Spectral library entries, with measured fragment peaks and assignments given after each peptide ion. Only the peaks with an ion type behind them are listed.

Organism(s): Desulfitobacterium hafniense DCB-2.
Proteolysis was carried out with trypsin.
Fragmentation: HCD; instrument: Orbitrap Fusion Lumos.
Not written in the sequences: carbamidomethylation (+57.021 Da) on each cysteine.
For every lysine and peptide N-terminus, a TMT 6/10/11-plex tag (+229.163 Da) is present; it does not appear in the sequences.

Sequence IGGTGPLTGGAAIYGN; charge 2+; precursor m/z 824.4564
133.062	25	y1
136.077	50	immonium Y
141.067	5	int. GT-H2O
155.083	4	int. GP
159.078	6	int. GT
173.057	13	y2-NH3
186.089	5	int. GGA
190.084	18	y2
193.099	5	int. YG-CO
216.100	17	int. GGT
221.094	14	int. YG
230.172	17	intact tag
249.162	12	int. IY-CO
257.127	7	int. GGAA
277.157	4	int. IY
287.138	5	int. TGGA
315.262	7	a1
336.122	4	y3-NH3
343.258	13	b1
353.149	13	y3
400.280	6	b2
457.302	10	b3
530.355	8	a4
558.350	24	b4
597.361	9	b5-H2O
615.372	100	b5
712.426	6	b6
898.564	9	a8
908.548	8	b8-H2O
926.558	28	b8
983.580	14	b9
1012.607	5	a10
1040.602	50	b10
1083.645	31	a11
1111.639	68	b11
1154.682	19	a12
1182.677	67	b12
1267.767	6	a13
1295.761	7	b13
Reliability: 99%

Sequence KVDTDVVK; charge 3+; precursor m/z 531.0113
230.173	92	intact tag
294.221	12	b1^2
376.280	52	y1
401.270	81	b3^2
475.349	35	y2
509.308	100	b5^2
558.843	19	b6^2
559.345	21	b6^2+i
574.419	41	y3
608.377	8	b7^2
608.879	11	b7^2+i
689.446	12	y4
790.495	31	y5
801.532	9	b3
1004.592	9	y7
1005.595	11	y7+i
1017.607	25	b5
1116.677	8	b6
1117.679	9	b6+i
Reliability: 99%